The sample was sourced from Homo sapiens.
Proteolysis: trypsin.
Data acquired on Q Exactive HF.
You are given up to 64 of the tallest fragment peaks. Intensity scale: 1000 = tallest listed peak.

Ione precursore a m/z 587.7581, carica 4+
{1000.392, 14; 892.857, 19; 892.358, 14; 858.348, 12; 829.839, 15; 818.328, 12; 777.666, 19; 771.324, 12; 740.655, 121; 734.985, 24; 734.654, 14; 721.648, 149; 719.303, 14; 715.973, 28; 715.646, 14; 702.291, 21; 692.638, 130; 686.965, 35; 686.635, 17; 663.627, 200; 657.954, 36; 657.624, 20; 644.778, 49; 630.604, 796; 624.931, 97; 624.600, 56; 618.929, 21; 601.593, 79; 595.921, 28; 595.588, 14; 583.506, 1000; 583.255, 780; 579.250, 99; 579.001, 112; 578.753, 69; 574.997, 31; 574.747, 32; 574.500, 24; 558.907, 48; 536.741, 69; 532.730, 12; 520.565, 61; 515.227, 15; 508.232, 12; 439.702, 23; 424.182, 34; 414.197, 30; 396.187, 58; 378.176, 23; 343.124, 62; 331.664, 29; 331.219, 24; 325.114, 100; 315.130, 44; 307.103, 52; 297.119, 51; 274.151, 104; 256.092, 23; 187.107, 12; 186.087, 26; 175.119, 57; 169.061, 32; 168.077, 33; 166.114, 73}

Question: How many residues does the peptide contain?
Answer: Its length is 21 residues.

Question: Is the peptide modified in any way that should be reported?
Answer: No.

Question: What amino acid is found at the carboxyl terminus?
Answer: Arginine (R).

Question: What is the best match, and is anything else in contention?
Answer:
  QGSSVSQDRDSEGHSEDSERR (confidence 99%)

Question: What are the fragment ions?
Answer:
ion	m/z
y2++	166.114
b2-H2O	168.077
b2-NH3	169.061
y1	175.119
b2	186.087
internal-SV	187.107
b3-NH3	256.092
y4++	274.151
y2	331.219
y5++	331.664
b4-NH3	343.124
y6++	396.187
y7++	439.702
y8++	508.232
y13+++	520.565
y9++	536.741
y14+++	558.907
parent-H2O++++	583.255
parent-NH3++++	583.506
y15+++	601.593
y16+++	630.604
y11++	644.778
y17+++	663.627
y18+++	692.638
y12++	702.291
y19+++	721.648
y20+++	740.655
b8-H2O	771.324
b17-H2O++	892.358
b17-NH3++	892.857
b19-H2O++	1000.392

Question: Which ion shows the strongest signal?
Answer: The annotation at m/z 583.506 is parent-NH3++++, which stands for the whole peptide after loss of ammonia.

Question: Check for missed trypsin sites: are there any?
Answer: 2 altogether: after R9 and R20.